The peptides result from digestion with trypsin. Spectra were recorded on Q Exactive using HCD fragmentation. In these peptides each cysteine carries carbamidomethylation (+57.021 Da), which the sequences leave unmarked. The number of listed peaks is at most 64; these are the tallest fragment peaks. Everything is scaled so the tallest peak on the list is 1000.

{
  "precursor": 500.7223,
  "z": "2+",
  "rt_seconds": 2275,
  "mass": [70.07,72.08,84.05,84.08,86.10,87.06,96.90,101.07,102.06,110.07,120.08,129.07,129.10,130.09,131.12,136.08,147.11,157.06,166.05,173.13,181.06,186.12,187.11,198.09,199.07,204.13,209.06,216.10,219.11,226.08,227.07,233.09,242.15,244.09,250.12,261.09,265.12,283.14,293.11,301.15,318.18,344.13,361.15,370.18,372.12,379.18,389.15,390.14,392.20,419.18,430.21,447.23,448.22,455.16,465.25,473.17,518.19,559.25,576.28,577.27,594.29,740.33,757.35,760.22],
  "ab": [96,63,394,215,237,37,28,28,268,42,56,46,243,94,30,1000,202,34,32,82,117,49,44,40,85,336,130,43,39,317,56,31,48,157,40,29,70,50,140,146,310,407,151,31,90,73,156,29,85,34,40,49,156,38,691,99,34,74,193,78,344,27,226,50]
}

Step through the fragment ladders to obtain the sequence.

Neutral precursor mass: 999.430 Da, from m/z 500.7223 at charge 2+.

With water plus a proton (19.018) as the starting point, the y ladder from the C-terminus reads:
y1 147.11: +128.09 = K
y2 204.13: +57.02 = G
y3 318.18: +114.05 = N
y4 465.25: +147.07 = F
y5 594.29: +129.04 = E
y6 757.35: +163.06 = Y
Mass difference, last y ion to MH+: 243.09 = a gap (could be D + Q, or E + N, or G + W, in either order)

These singly charged ions give only part of the sequence: (243.09 Da)YEFNGK.

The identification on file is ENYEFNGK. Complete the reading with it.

Gap 243.09 -> EN (243.086)
The peptide's calculated mass is 999.430 Da.

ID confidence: 99%
Assigned peaks:
84.05  Imm-E-H2O
84.08  Imm-K-NH3
87.06  Imm-N
102.06  a(1)+
120.08  Imm-F
129.10  y(1)-H2O+
130.09  y(1)-NH3+
136.08  Imm-Y
147.11  y(1)+
186.12  y(2)-H2O+
187.11  y(2)-NH3+
204.13  y(2)+
216.10  a(2)+
226.08  b(2)-H2O+
227.07  b(2)-NH3+
244.09  b(2)+
265.12  int(YE-CO)
293.11  int(YE)
301.15  y(3)-NH3+
318.18  y(3)+
370.18  y(6)-H2O++
379.18  y(6)++
389.15  b(3)-H2O+
447.23  y(4)-H2O+
448.22  y(4)-NH3+
465.25  y(4)+
518.19  b(4)-H2O+
576.28  y(5)-H2O+
594.29  y(5)+
740.33  y(6)-NH3+
757.35  y(6)+